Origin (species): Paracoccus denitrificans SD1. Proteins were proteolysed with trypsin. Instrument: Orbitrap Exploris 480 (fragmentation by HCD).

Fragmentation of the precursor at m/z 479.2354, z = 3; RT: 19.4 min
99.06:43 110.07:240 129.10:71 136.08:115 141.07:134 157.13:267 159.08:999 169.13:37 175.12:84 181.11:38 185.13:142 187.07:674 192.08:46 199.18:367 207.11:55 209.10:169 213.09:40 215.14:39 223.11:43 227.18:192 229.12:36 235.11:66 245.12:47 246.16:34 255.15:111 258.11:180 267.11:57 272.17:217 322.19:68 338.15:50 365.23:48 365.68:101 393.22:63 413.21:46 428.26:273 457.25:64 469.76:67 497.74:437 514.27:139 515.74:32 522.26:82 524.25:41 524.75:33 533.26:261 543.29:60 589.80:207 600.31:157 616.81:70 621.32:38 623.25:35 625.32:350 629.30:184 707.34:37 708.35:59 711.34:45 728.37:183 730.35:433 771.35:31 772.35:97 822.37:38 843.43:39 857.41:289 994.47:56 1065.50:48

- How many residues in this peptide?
  It contains 14 residues.

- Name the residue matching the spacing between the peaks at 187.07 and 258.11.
  The gap equals 71.04 and corresponds to alanine (A), which has a residue mass of 71.04.

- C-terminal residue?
  Arginine, symbol R.

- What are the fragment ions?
  110.07 (H immonium), 157.13 (AL-CO internal), 159.08 (a2+), 175.12 (y1+), 181.11 (AH-CO internal), 185.13 (AL internal), 187.07 (b2+), 209.10 (AH internal), 255.15 (y2-NH3+), 258.11 (b3+), 267.11 (HE internal), 272.17 (y2+), 322.19 (LAH internal), 338.15 (AHE internal), 393.22 (ALAH internal), 428.26 (y4+), 497.74 (y9++), 524.25 (y10-H2O++), 524.75 (y10-NH3++), 533.26 (y10++), 543.29 (y5+), 589.80 (y11++), 600.31 (y6+), 616.81 (y12-NH3++), 625.32 (y12++), 711.34 (y7-NH3+), 728.37 (y7+), 857.41 (y8+), 994.47 (y9+), 1065.50 (y10+)

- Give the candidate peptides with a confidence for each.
  DAALAHEQGDGVPR
Probability: 99%

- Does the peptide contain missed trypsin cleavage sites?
  Missed sites: 0.